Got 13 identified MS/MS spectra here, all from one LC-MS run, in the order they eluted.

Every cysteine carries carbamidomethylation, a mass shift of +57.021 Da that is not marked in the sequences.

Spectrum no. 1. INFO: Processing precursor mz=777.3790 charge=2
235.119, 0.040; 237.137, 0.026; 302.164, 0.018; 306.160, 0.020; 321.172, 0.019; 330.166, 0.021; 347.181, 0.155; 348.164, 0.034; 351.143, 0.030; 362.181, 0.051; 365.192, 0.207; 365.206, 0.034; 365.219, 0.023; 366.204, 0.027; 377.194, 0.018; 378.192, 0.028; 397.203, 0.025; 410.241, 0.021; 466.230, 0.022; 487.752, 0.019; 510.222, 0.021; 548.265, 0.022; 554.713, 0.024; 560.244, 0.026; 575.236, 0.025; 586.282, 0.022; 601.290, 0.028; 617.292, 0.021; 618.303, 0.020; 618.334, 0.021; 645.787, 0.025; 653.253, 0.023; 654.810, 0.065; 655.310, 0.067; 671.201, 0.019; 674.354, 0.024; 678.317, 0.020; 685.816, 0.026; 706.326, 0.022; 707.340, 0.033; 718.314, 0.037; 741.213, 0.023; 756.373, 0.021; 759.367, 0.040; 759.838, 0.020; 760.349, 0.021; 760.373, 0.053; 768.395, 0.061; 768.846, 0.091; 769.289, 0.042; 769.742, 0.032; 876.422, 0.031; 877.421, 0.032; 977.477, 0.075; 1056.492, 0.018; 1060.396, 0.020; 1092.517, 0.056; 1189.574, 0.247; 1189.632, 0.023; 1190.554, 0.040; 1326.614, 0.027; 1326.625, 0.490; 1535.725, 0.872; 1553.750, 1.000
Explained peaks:
mz,ion
306.160,y2
377.194,y3
706.326,y6
876.422,y8
977.477,y9
1092.517,y10
1189.574,y11
1326.625,y12
365.192,b3
678.317,b6
586.282,y11-18(2+)
654.810,y12-18(2+)
655.310,y12-17(2+)
347.181,b3-18
348.164,b3-17
560.244,b5-17
718.314,b7-17
1553.750,precursor
877.421,y8 M+1
Best match: QVHPDTGISNQAMR (firm, 99%)
Mods: none
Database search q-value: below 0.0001
Taxon: Schizosaccharomyces pombe

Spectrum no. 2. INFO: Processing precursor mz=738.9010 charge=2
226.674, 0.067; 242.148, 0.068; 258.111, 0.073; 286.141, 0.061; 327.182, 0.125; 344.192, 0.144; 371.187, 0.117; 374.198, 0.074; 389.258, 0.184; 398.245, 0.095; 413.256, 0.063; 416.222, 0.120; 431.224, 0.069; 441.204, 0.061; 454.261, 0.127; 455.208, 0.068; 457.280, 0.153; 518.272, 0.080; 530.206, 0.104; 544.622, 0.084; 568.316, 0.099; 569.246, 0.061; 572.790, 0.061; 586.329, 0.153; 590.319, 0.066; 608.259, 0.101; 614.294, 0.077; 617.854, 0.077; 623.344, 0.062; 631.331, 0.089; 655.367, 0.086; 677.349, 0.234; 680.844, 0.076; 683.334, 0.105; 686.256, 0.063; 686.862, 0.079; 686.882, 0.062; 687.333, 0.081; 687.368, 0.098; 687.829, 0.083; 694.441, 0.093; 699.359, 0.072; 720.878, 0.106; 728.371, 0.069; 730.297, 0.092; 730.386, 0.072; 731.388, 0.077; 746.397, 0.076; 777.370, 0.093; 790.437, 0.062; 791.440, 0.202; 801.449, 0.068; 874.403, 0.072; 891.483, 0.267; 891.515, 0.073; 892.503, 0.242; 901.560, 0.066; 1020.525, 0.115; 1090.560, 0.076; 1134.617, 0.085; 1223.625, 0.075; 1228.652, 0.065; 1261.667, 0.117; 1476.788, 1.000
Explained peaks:
mz,ion
590.319,y5
677.349,y6
790.437,y7
891.483,y8
1020.525,y9
1261.667,y11
631.331,y11(2+)
344.192,b3
457.280,b4
586.329,b5
687.368,b6
686.862,y12-17(2+)
568.316,b5-18
730.386,precursor-17(2+)
1476.788,precursor
Best match: SKQLETISSDIQK (firm, 99%)
Mods: none
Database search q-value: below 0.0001
Taxon: Schizosaccharomyces pombe

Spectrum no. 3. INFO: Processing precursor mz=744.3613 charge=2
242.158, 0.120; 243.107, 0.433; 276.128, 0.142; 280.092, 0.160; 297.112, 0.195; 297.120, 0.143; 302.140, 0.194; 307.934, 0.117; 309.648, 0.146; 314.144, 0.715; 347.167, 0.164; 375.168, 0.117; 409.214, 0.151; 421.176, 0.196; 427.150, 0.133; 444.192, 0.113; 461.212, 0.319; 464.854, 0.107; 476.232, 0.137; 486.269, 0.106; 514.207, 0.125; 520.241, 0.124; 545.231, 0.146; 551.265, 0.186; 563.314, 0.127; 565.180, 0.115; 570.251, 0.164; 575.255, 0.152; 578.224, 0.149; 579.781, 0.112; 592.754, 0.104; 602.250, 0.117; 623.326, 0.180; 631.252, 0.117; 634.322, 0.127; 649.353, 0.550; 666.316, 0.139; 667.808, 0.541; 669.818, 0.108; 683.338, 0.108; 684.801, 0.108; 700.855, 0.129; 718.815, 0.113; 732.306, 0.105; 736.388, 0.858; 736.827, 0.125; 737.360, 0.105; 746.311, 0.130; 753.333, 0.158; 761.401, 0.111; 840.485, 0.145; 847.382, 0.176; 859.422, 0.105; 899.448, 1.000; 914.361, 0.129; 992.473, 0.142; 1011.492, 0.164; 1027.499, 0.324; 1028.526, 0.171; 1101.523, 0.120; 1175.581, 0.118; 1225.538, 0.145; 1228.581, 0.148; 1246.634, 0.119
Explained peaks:
mz,ion
649.353,y6
736.388,y7
899.448,y8
1027.499,y9
243.107,b2
314.144,b3
461.212,b4
1228.581,y11-17
297.120,b3-17
444.192,b4-17
347.167,internal QAF
Best match: NQAFQYSSTVTNK (firm, 99%)
Mods: none
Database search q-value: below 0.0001
Taxon: Schizosaccharomyces pombe

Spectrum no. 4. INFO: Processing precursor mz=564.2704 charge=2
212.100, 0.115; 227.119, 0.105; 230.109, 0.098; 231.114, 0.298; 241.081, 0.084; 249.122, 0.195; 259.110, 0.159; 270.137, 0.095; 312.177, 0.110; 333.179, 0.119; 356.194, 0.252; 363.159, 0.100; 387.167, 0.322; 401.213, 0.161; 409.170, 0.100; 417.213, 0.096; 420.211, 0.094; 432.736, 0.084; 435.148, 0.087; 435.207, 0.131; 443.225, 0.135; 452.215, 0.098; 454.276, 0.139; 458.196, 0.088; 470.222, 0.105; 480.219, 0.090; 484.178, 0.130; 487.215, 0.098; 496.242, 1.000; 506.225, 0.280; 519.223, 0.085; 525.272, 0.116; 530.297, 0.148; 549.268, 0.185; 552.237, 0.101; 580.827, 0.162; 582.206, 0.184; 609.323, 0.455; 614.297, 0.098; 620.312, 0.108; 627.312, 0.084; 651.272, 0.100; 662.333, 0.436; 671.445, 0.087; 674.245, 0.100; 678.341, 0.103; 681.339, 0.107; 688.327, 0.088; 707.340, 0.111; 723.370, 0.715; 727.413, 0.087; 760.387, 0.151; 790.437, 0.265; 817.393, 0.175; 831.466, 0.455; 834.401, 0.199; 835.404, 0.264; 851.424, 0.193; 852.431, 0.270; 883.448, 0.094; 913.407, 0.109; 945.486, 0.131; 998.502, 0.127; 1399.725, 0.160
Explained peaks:
mz,ion
333.179,y3
496.242,y4
609.323,y5
723.370,y6
851.424,y7
998.502,y8
519.223,b4
834.401,y7-17
417.213,y7-18(2+)
259.110,b2-18
387.167,b3-18
614.297,b5-18
249.122,a2
356.194,internal QNI
Best match: EFQNIYGEK (firm, 99%)
Mods: none
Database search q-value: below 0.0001
Taxon: Schizosaccharomyces pombe

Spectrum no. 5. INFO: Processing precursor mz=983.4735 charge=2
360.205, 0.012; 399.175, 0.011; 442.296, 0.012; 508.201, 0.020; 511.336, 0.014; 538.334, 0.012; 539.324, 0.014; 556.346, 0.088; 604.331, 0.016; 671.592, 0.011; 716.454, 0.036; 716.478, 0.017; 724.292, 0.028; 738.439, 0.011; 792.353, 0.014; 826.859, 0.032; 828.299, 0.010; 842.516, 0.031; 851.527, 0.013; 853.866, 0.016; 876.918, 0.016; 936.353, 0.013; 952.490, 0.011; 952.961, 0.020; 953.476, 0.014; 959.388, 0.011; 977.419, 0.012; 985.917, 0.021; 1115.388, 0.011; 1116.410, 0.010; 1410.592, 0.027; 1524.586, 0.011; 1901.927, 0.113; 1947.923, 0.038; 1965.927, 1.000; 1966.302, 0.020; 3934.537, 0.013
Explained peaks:
mz,ion
724.292,y6
1115.388,y9
1410.592,y12
826.859,y14(2+)
442.296,b4
556.346,b5
851.527,b8
538.334,b5-18
539.324,b5-17
Best match: ITVKNPVVEM(ox)DGDEM(ox)TR (good, 90%)
Mods: oxidation on M10 and oxidation on M15
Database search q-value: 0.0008
Taxon: Schizosaccharomyces pombe

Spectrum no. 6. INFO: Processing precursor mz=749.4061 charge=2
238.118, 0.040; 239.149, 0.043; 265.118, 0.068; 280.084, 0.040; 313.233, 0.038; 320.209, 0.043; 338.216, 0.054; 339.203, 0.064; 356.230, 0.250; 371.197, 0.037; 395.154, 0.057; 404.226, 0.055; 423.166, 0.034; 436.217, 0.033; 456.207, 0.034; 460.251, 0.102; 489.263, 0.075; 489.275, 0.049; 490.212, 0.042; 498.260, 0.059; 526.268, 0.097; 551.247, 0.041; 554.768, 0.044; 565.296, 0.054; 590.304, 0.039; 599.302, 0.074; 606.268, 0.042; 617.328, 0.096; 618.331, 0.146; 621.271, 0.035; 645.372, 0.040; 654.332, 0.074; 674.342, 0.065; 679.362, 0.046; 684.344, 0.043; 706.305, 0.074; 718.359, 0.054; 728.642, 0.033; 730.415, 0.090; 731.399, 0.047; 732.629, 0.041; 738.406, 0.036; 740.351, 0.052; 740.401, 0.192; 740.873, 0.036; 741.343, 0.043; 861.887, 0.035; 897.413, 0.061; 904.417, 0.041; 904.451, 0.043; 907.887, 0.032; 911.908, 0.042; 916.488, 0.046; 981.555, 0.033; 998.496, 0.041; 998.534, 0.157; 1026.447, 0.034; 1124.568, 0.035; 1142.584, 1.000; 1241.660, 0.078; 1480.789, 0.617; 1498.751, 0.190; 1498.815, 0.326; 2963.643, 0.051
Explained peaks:
mz,ion
489.263,y5
617.328,y6
730.415,y7
916.488,y8
1142.584,y10
1241.660,y11
356.230,b3
1124.568,y10-18
239.149,b2-18
338.216,b3-18
339.203,b3-17
565.296,b5-17
740.401,precursor-18(2+)
526.268,internal PEWI
Best match: QKVPEWIQGGEVK (firm, 99%)
Mods: none
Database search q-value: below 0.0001
Taxon: Schizosaccharomyces pombe

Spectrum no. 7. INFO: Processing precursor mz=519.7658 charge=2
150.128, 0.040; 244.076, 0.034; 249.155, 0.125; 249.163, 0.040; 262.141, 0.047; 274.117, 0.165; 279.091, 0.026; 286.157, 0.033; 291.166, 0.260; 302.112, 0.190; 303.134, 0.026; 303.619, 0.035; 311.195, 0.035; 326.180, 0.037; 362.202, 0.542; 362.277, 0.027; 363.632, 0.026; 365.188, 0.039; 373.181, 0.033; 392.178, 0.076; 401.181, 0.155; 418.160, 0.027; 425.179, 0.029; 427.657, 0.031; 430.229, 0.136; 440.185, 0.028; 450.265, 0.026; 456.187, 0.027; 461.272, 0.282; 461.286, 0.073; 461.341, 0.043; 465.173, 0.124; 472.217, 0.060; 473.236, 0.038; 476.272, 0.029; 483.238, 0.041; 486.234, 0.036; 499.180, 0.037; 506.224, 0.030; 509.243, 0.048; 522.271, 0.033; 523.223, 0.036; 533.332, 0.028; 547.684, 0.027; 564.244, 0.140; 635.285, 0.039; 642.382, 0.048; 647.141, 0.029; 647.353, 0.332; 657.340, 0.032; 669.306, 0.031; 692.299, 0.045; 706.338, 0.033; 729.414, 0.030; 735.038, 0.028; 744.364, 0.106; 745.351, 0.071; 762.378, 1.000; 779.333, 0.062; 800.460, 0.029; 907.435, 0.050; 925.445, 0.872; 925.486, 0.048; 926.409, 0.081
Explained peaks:
mz,ion
291.166,y3
362.202,y4
461.272,y5
647.353,y6
762.378,y7
925.445,y8
392.178,b3
744.364,y7-18
745.351,y7-17
373.181,y7-17(2+)
907.435,y8-18
249.163,a2
274.117,internal DW-28
286.157,internal WV
302.112,internal DW
401.181,internal DWV
472.217,internal DWVA
564.244,internal YDWV
Best match: IYDWVAGSK (firm, 99%)
Mods: none
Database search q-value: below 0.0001
Taxon: Schizosaccharomyces pombe

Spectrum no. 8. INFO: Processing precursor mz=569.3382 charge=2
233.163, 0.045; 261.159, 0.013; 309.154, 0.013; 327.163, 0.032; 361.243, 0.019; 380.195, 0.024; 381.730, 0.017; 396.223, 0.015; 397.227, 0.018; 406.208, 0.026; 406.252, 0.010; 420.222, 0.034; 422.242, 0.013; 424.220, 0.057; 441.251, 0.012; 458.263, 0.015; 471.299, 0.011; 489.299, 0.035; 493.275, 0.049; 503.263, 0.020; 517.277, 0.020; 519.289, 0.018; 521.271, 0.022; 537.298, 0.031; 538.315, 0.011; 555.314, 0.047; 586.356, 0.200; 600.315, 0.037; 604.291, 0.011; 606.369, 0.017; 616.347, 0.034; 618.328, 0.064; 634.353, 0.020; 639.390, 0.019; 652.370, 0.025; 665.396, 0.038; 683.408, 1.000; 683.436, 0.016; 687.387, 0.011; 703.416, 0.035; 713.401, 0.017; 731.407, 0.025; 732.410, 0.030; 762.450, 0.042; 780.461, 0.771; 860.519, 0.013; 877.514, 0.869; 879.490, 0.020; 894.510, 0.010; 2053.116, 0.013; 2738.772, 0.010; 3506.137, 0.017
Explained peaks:
mz,ion
361.243,y3
489.299,y4
586.356,y5
683.408,y6
780.461,y7
877.514,y8
261.159,b2
665.396,y6-18
762.450,y7-18
381.730,y7-18(2+)
233.163,a2
420.222,internal PPPQ
424.220,internal PPQT
517.277,internal PPPPQ
521.271,internal PPPQT
618.328,internal PPPPQT
634.353,internal PPPQTI
Best match: IFPPPPQTIK (firm, 99%)
Mods: none
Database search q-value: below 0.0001
Taxon: Schizosaccharomyces pombe

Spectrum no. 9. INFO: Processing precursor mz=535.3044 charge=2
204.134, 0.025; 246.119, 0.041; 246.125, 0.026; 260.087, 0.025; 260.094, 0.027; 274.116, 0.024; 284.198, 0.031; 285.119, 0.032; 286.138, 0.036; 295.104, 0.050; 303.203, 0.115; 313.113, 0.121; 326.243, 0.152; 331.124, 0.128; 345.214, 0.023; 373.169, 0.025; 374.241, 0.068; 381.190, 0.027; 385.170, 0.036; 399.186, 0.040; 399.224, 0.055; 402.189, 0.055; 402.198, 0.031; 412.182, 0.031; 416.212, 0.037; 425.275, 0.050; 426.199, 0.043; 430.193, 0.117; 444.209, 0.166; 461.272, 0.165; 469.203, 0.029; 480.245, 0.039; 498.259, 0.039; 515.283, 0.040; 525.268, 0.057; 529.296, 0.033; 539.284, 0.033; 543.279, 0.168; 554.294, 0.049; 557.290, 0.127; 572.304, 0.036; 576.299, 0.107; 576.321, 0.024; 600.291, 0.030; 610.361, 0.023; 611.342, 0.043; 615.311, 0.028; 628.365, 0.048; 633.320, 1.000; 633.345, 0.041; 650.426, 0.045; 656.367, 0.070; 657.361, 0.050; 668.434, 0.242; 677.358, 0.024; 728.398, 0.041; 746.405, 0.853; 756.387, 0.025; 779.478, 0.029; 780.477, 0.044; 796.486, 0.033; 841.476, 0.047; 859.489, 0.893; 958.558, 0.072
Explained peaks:
mz,ion
345.214,y3
668.434,y6
796.486,y7
274.116,b2
650.426,y6-18
779.478,y7-17
246.125,a2
Best match: SWQPLLTPK (good, 90%)
Mods: none
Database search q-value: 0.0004
Taxon: Schizosaccharomyces pombe

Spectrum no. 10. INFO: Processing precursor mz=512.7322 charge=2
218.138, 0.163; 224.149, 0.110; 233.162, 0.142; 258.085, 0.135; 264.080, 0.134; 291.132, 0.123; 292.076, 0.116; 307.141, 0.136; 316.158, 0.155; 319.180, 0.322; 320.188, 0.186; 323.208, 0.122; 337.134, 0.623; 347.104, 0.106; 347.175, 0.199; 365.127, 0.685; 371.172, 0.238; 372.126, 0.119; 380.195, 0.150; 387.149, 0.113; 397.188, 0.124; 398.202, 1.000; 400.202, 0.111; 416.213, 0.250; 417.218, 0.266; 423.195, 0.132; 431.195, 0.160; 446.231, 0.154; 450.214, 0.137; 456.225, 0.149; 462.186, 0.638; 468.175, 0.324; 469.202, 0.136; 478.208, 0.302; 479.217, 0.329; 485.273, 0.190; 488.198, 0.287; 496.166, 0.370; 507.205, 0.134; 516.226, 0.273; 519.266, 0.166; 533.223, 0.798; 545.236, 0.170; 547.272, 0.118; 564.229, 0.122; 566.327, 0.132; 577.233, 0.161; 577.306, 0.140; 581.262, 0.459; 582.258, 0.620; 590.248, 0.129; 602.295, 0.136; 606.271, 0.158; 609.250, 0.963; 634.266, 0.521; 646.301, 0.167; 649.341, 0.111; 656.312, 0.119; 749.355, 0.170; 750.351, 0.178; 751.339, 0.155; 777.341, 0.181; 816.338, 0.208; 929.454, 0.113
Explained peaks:
mz,ion
416.213,y5
462.186,b4
609.250,b5
777.341,b7
398.202,y5-18
602.295,y7-18
387.149,b3-18
365.127,internal CGF
496.166,internal MCGF
Best match: IMCGFPATGA (good, 90%)
Mods: only the fixed ones
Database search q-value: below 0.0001
Taxon: Schizosaccharomyces pombe

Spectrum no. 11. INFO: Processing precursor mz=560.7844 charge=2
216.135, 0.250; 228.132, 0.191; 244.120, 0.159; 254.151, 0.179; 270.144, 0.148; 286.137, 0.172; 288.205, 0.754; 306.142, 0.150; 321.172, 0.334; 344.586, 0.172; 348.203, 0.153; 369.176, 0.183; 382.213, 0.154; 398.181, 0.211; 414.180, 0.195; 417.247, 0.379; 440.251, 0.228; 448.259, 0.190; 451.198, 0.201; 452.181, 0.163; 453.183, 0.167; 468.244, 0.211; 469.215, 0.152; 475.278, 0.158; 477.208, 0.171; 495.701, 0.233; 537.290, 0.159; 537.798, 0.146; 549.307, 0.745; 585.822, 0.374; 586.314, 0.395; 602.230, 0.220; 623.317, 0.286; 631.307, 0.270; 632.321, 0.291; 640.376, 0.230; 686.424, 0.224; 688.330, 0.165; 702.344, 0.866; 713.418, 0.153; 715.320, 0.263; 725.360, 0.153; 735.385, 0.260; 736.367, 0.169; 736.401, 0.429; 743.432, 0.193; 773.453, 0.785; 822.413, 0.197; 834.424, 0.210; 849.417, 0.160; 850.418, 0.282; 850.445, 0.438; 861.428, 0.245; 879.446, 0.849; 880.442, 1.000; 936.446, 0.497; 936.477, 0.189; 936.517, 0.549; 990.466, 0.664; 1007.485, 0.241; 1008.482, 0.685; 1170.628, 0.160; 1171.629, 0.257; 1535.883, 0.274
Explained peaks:
mz,ion
321.172,y3
468.244,y4
631.307,y5
702.344,y6
849.417,y7
936.446,y8
1007.485,y9
216.135,y2-18
990.466,y9-17
254.151,b3-18
Best match: LASFAYFSSK (firm, 99%)
Mods: none
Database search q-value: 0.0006
Taxon: Schizosaccharomyces pombe
Apparently also in the isolation window: IEGSWTGMLK [z=2] - y4 448.259, y5 549.307, y6 735.385, y7 822.413, y9 1008.482

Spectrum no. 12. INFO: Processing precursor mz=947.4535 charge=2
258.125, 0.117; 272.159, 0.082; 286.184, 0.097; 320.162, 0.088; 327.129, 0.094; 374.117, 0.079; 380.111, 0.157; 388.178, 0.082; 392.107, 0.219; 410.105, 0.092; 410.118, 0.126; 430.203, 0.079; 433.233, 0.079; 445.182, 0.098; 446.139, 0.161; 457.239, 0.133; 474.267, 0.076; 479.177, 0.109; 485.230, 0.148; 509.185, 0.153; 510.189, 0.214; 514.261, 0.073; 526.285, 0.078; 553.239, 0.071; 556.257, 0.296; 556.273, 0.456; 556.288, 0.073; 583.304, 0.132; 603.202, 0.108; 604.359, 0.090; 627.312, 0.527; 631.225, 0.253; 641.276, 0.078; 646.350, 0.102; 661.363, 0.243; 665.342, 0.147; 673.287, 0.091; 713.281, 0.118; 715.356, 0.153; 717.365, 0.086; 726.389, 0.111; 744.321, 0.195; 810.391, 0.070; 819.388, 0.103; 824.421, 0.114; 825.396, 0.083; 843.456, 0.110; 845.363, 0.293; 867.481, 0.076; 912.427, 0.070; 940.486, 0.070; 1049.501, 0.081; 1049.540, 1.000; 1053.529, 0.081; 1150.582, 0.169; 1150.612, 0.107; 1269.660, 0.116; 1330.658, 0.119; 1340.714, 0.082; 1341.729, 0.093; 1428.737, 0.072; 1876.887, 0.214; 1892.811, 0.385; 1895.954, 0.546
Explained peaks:
mz,ion
661.363,y6
824.421,y7
1049.540,y9
1150.582,y10
258.125,b2
631.225,b5
744.321,b6
845.363,b7
810.391,y14-17(2+)
374.117,internal EED
Best match: AWEEDLTPQYGNLTTR (good, 90%)
Mods: none
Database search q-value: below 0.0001
Taxon: Schizosaccharomyces pombe

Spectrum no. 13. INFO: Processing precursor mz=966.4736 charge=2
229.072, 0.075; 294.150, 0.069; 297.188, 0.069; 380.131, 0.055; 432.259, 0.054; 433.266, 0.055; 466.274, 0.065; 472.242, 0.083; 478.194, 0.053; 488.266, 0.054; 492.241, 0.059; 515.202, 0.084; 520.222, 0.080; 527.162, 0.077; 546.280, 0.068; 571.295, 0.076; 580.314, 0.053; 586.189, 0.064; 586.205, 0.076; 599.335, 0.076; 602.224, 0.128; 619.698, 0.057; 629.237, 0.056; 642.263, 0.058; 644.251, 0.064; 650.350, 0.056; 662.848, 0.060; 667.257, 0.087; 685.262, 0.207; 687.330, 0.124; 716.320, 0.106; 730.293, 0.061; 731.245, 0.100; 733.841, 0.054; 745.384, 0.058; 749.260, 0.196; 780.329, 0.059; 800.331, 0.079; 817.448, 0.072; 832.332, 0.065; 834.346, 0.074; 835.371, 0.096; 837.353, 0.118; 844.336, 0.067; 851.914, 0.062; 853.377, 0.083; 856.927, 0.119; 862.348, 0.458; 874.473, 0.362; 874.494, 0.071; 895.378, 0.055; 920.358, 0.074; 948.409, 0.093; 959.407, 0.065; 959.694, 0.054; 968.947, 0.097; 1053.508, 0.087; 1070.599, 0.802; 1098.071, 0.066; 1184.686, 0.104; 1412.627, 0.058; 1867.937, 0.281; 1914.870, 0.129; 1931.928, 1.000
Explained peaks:
mz,ion
432.259,y4
817.448,y8
874.473,y9
1070.599,y11
515.202,b4
602.224,b5
749.260,b6
862.348,b7
959.407,b8
685.262,b6-64
731.245,b6-18
844.336,b7-18
1931.928,precursor
Best match: YGFM(ox)SM(ox)IPVGATNVGSIR (good, 90%)
Mods: oxidation on M4 and oxidation on M6
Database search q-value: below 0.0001
Taxon: Schizosaccharomyces pombe

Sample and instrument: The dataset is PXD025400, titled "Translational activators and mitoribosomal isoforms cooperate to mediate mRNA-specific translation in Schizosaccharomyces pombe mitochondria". Organism(s): Schizosaccharomyces pombe 927. Anti-cMyc immunoprecipitation from mitochondria (Mg2+), short SDS-PAGE migration, Coomassie staining, in-gel trypsin digestion; nanoElute C18 Aurora column 100 min gradient, timsTOF Pro PASEF DDA, m/z 100-1700. The sample: material: mitochondria; extract: anti-cMyc immunoprecipitate. Cleavage enzyme: trypsin. The mass spectrometer was timsTOF Pro.